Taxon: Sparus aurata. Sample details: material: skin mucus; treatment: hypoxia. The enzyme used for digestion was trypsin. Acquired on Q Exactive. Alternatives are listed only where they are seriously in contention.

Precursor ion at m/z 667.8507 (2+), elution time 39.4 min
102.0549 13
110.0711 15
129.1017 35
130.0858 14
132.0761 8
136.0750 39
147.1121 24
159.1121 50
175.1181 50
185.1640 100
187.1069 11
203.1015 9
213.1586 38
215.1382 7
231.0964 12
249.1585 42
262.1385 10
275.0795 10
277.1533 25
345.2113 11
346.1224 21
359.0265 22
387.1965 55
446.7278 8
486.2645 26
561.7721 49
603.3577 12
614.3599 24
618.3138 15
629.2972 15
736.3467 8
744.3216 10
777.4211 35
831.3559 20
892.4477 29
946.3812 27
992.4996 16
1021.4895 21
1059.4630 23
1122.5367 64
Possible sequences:
1. VITEDYKVPDR, probability 99%
PTMs: none
Formula: C59H95N15O20
Calculated mass: 1333.6878 Da
Intensity explained: 60%
Bonds covered: 9 of 10
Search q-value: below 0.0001
From protein: Far upstream element-binding protein 3-like (LOC115581238, A0A671TP45)
Position in protein: 81-91
Observed mass: 1333.687 Da
Order taken from the database: P9-D10
Assignments:
| m/z | ion |
|---|---|
| 185.1640 | a2 |
| 1122.5367 | y9 |
| 387.1965 | y3 |
| 175.1181 | y1 |
| 561.7721 | y9^2+ |
| 136.0750 | Imm-Y |
| 213.1586 | b2 |
| 777.4211 | y6 |
| 892.4477 | y7 |
| 486.2645 | y4 |
| 614.3599 | y5 |
| 346.1224 | int(TED) |
| 1021.4895 | y8 |
| 618.3138 | y10^2+ |
| 102.0549 | Imm-E |
| 231.0964 | int(TE) |
| 203.1015 | int(TE-CO) |
| 446.7278 | y7^2+ |
| 215.1382 | int(IT) |